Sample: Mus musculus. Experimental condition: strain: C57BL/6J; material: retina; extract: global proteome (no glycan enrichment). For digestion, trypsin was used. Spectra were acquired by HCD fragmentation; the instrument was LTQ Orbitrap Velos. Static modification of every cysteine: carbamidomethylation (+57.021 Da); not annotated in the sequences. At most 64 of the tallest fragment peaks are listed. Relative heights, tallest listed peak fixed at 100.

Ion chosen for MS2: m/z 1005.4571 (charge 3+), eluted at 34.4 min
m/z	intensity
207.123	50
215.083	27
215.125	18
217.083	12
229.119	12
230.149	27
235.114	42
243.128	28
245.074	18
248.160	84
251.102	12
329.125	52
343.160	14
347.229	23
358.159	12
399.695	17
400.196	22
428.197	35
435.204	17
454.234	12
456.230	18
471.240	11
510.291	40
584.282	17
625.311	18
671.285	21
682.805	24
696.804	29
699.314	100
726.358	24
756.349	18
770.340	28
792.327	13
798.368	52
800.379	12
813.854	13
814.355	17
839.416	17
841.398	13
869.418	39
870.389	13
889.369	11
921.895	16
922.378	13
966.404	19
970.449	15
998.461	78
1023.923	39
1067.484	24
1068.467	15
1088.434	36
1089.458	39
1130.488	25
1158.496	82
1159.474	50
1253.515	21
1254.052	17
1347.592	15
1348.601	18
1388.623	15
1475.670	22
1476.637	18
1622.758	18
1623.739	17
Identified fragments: 217.083 (internal TD); 230.149 (y2-H2O); 248.160 (y2); 347.229 (y3); 358.159 (internal DEL); 456.230 (b4-H2O); 510.291 (y4); 584.282 (b5-H2O); 625.311 (y5); 696.804 (b12^2+); 699.314 (b6); 726.358 (y6); 770.340 (b13^2+); 813.854 (b14^2+); 814.355 (b14^2+ isotope); 869.418 (b8); 921.895 (b16-H2O^2+); 998.461 (b9); 1130.488 (a10); 1158.496 (b10); 1475.670 (b13-CH4SO); 1622.758 (y14)
Possible peptides:
  M[+15.9949]INVQD[-18.0106]VAECPHFSSFADELTDYVTK - 45%
  something else - 55%
Precursor neutral mass: 3013.349 Da